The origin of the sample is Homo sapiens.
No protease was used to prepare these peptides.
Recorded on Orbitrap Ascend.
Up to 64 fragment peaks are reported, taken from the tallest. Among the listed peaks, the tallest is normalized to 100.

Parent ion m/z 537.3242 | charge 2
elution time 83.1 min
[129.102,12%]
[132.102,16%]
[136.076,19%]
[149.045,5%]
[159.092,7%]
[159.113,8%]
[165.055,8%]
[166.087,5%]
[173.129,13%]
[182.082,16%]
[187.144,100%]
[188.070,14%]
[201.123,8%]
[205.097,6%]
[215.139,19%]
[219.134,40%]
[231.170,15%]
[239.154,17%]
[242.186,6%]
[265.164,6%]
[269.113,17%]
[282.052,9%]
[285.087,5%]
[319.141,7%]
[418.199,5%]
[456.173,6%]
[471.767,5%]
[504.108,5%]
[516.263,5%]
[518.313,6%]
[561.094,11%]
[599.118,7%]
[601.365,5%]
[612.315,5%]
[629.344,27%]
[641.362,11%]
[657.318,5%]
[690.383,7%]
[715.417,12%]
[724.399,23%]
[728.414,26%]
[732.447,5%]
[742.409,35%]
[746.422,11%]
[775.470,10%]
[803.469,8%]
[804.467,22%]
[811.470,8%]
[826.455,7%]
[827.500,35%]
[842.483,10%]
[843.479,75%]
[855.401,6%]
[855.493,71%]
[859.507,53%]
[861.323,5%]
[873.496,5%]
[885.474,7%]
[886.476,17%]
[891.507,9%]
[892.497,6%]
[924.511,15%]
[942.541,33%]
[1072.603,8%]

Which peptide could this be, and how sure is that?
TILKQMQVL (very high, 99%)

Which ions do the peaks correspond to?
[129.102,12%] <unassigned>
[132.102,16%] <y1+>
[136.076,19%] <unassigned>
[149.045,5%] <unassigned>
[159.092,7%] <unassigned>
[159.113,8%] <unassigned>
[165.055,8%] <unassigned>
[166.087,5%] <unassigned>
[173.129,13%] <unassigned>
[182.082,16%] <unassigned>
[187.144,100%] <a2+>
[188.070,14%] <unassigned>
[201.123,8%] <unassigned>
[205.097,6%] <unassigned>
[215.139,19%] <b2+>
[219.134,40%] <unassigned>
[231.170,15%] <y2+>
[239.154,17%] <unassigned>
[242.186,6%] <unassigned>
[265.164,6%] <unassigned>
[269.113,17%] <unassigned>
[282.052,9%] <unassigned>
[285.087,5%] <unassigned>
[319.141,7%] <unassigned>
[418.199,5%] <unassigned>
[456.173,6%] <unassigned>
[471.767,5%] <unassigned>
[504.108,5%] <unassigned>
[516.263,5%] <internal KQMQ>
[518.313,6%] <unassigned>
[561.094,11%] <unassigned>
[599.118,7%] <unassigned>
[601.365,5%] <unassigned>
[612.315,5%] <unassigned>
[629.344,27%] <unassigned>
[641.362,11%] <unassigned>
[657.318,5%] <unassigned>
[690.383,7%] <unassigned>
[715.417,12%] <b6+>
[724.399,23%] <unassigned>
[728.414,26%] <unassigned>
[732.447,5%] <unassigned>
[742.409,35%] <unassigned>
[746.422,11%] <y6+>
[775.470,10%] <unassigned>
[803.469,8%] <unassigned>
[804.467,22%] <unassigned>
[811.470,8%] <unassigned>
[826.455,7%] <b7-NH3+>
[827.500,35%] <unassigned>
[842.483,10%] <y7-NH3+>
[843.479,75%] <b7+>
[855.401,6%] <unassigned>
[855.493,71%] <unassigned>
[859.507,53%] <y7+>
[861.323,5%] <unassigned>
[873.496,5%] <unassigned>
[885.474,7%] <unassigned>
[886.476,17%] <unassigned>
[891.507,9%] <unassigned>
[892.497,6%] <unassigned>
[924.511,15%] <unassigned>
[942.541,33%] <b8+>
[1072.603,8%] <unassigned>